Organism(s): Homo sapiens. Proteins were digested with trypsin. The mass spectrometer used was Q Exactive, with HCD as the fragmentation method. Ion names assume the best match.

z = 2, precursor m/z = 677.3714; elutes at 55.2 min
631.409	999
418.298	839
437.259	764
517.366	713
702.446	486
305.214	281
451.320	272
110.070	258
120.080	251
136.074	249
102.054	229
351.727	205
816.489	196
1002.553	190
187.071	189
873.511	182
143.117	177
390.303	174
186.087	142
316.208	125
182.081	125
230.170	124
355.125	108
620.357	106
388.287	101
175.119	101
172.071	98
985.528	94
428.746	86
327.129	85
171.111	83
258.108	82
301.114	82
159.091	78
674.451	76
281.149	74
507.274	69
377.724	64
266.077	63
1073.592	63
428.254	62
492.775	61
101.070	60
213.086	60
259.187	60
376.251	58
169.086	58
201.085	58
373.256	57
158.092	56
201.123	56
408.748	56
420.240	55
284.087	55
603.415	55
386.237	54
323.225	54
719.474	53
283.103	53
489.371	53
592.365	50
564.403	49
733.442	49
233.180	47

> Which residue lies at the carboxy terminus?
Tyrosine, i.e. Y.

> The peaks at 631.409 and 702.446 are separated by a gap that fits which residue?
gap=71.037; residue=alanine (A); residue mass=71.037

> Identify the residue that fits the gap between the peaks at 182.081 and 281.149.
Here the gap is 99.068, a match for valine (V) with its residue mass of 99.068.

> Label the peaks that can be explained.
182.081 -> y1, 281.149 -> y2, 418.298 -> b1, 517.366 -> b2, 631.409 -> b3, 702.446 -> b4, 816.489 -> b5, 873.511 -> b6, 1002.553 -> b7, 1073.592 -> b8, 985.528 -> b7-NH3, 390.303 -> a1, 489.371 -> a2, 603.415 -> a3, 674.451 -> a4, 143.117 -> internal-AV-CO, 158.092 -> internal-NA-CO, 171.111 -> internal-AV, 172.071 -> internal-NG, 186.087 -> internal-NA, 187.071 -> internal-GE, 201.085 -> internal-EA, 258.108 -> internal-GEA, 283.103 -> internal-NGE-H2O, 301.114 -> internal-NGE, 102.054 -> imm E, 136.074 -> imm Y, 305.214 -> tag ion

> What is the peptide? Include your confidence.
(+304.21)-LVNANGEAVY (confident, 99%)

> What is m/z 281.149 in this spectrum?
m/z 281.149 represents y2, namely the last 2 residues (VY), charge 1+.

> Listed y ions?
y1 and y2.